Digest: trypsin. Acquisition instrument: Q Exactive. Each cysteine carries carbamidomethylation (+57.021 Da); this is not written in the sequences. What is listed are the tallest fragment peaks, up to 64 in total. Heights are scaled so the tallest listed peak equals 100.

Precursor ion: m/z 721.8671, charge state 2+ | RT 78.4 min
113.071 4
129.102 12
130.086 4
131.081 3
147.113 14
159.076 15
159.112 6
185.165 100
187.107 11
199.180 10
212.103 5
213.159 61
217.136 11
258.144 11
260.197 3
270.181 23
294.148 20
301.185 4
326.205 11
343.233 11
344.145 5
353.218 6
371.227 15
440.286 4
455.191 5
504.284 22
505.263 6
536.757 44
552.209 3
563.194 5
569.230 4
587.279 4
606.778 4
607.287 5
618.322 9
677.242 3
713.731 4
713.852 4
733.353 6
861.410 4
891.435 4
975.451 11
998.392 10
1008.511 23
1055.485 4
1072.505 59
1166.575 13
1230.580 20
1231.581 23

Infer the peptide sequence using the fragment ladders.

The neutral mass of the precursor (m/z 721.8671, 2+) is 1441.720 Da.

The y ladder begins at 19.018 (water plus a proton) and is read from the C-terminus:
y1 147.113: +128.095 = K
y2 294.148: +147.035 = M(+15.99)
y4 504.284: +210.136 = a gap consistent with L/I + P
y5 618.322: +114.038 = N
y6 733.353: +115.031 = D
y7 861.410: +128.057 = Q
y8 975.451: +114.041 = N
y9 1072.505: +97.054 = P
y11 1230.580: +158.075 = a gap consistent with A + S, or G + T
From the last y ion up to MH+: 212.15 = a gap consistent with L/I + V

Stepping through the b ions from the N-terminus, beginning from a proton (1.007):
b2 213.159: +212.152 = a gap consistent with L/I + V
b3 270.181: +57.022 = G
b4 371.227: +101.046 = T

That gives [212.152]GTPNQDN[210.136]M(ox)K; these steps do not settle the rest.

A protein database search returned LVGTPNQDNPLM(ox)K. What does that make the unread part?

LV accounts for the 212.152 gap (calc. 212.152).
PL accounts for the 210.136 gap (calc. 210.137).
Whole peptide: calculated 1441.724 Da, measured 1441.720.

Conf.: secure, 98%
Identified fragments:
147.113  y1 +K
294.148  y2 +M(ox)
504.284  y4 +PL
618.322  y5 +N
733.353  y6 +D
861.410  y7 +Q
975.451  y8 +N
1072.505  y9 +P
536.757  y9^2+
587.279  y10^2+ +T
1230.580  y11 +G
213.159  b2 +LV
270.181  b3 +G
371.227  b4 +T
129.102  y1-18
130.086  y1-17
440.286  y4-64
1008.511  y9-64
1055.485  y9-17
1166.575  y11-64
353.218  b4-18
185.165  a2
343.233  a4
131.081  GT-28 internal
159.076  GT internal
212.103  PN internal
258.144  VGT internal
455.191  PNQD internal
569.230  PNQDN internal
1231.581  y11 13C